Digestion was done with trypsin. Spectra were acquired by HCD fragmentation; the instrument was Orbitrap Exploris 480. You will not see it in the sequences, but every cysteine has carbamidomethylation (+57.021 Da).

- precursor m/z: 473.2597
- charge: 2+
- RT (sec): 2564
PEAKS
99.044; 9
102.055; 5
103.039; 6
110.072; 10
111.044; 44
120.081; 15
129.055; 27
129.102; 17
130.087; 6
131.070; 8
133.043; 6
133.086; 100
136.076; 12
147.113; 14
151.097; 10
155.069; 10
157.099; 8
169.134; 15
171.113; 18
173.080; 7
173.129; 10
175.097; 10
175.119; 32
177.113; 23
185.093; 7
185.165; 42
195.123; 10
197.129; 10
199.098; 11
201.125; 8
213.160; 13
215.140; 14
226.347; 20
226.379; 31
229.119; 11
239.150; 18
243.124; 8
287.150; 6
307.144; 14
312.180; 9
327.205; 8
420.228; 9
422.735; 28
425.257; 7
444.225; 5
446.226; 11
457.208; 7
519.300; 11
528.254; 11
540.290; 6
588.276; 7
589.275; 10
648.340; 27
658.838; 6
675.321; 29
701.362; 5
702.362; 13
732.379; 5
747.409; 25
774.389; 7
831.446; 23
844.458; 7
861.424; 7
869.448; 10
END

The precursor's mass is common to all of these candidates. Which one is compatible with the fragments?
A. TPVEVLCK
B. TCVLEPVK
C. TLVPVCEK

A.

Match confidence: 0.99
Fragment annotation: y7++ 422.735, y5 648.340, y6 747.409, a2 171.113, y1-H2O 129.102, y2 307.144, y1 147.113, y4 519.300, y3 420.228, y7 844.458, y1-NH3 130.087, imm C(cam) 133.043, imm E 102.055